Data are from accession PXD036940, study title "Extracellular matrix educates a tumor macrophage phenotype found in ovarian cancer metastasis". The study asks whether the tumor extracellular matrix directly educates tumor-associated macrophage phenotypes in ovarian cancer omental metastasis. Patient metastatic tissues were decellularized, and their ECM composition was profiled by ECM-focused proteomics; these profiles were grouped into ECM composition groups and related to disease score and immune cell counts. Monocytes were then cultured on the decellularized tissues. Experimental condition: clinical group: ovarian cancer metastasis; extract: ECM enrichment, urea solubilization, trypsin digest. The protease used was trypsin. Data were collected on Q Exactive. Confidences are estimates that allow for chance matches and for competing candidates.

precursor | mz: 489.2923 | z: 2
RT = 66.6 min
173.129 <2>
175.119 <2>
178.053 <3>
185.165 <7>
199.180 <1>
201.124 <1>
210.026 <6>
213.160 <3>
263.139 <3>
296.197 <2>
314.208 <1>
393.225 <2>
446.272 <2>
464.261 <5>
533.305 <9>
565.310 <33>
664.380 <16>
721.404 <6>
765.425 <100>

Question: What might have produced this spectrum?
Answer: LVTVTAAFR - 0.99

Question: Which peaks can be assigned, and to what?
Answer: 173.129 is internal VT-CO | 175.119 is y(1)+ | 185.165 is a(2)+ | 201.124 is internal VT | 213.160 is b(2)+ | 296.197 is b(3)-H2O+ | 314.208 is b(3)+ | 393.225 is y(3)+ | 464.261 is y(4)+ | 565.310 is y(5)+ | 664.380 is y(6)+ | 765.425 is y(7)+

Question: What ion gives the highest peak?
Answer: The ion y(7)+ gives the peak at m/z 765.425; it corresponds to the last 7 residues (TVTAAFR), charge 1+.

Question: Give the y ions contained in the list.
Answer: y1, y3, y4, y5, y6 and y7.

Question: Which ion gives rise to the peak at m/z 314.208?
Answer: The peak at m/z 314.208 comes from b(3)+, that is, the first 3 residues (LVT), charge 1+.